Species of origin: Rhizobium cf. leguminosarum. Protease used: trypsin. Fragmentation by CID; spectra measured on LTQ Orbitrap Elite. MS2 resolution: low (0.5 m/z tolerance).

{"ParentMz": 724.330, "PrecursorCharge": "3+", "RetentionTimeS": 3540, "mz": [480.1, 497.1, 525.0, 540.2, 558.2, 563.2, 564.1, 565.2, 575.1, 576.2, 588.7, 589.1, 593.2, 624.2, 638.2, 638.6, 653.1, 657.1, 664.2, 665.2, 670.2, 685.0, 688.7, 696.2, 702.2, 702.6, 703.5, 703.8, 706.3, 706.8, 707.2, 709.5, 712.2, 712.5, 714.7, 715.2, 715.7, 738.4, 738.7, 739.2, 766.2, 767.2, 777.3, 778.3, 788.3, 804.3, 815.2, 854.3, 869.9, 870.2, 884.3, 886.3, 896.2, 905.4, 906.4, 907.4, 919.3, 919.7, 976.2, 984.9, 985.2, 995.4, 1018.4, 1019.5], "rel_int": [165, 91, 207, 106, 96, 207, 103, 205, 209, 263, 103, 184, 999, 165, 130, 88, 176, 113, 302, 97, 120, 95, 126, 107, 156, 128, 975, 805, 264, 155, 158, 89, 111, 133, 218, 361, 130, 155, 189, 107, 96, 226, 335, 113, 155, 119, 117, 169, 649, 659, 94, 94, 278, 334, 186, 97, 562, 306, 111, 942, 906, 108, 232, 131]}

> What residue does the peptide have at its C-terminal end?
Residue: lysine (K).

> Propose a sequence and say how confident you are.
1) TTMVYVTHDQVEAMTMADK [very high]

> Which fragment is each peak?
y17++ at 984.9; y15++ at 870.2; y16++ at 919.3; y8 at 896.2; y7 at 767.2; y5 at 565.2; b15++ at 854.3; y14++ at 788.3; b13++ at 738.4; b11++ at 638.2; y9 at 995.4; y6 at 696.2; b10++ at 588.7